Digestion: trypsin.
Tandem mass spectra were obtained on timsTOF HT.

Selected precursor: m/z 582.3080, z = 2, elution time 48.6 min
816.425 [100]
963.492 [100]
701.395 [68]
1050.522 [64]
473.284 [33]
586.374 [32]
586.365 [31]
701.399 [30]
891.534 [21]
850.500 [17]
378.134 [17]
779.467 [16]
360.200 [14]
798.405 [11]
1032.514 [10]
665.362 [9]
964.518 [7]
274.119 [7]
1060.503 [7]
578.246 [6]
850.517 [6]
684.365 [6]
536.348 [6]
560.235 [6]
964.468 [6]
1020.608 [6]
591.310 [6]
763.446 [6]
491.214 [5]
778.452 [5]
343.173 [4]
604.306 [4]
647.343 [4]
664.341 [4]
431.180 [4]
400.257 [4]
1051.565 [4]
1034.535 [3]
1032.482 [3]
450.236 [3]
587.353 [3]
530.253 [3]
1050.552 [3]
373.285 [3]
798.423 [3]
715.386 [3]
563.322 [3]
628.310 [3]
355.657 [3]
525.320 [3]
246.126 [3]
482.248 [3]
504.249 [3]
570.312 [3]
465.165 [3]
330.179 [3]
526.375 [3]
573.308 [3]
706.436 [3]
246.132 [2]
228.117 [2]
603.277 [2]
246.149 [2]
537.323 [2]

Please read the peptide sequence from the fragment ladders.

A neutral mass of 1162.601 Da follows from the precursor at m/z 582.3080 with charge 2+.

y ladder, starting at 19.018 for water plus a proton, read from the C-terminus:
y(n) 360.200: +341.182 = residues left unassigned
y(n) 473.284: +113.084 = L/I
y(n) 586.365: +113.081 = L/I
y(n) 701.395: +115.030 = D
y(n) 816.425: +115.030 = D
y(n) 963.492: +147.067 = F
y(n) 1050.522: +87.030 = S
Subtract the last y ion from the whole peptide (MH+): 113.09 = L/I

Reading, N- to C-terminus: LSFDDLL<gap 341.182> (unresolved stretches are given as masses). L stands for leucine or isoleucine, which have the same mass.

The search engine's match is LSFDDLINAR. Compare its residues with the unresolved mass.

- NAR: calculated 341.181, observed 341.182
Total: 1162.598 Da calculated, 1162.601 Da from the precursor.

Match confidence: confident
Annotated peaks:
- 360.200: y_3 +NAR
- 473.284: y_4 +I
- 586.365: y_5 +L
- 701.395: y_6 +D
- 816.425: y_7 +D
- 963.492: y_8 +F
- 482.248: y_8^2
- 1050.522: y_9 +S
- 578.246: b_5
- 343.173: y_3-NH3
- 684.365: y_6-NH3
- 798.405: y_7-H2O
- 1032.514: y_9-H2O
- 330.179: b_3-H2O
- 560.235: b_5-H2O
- 465.165: SFDD internal
- 491.214: FDDL internal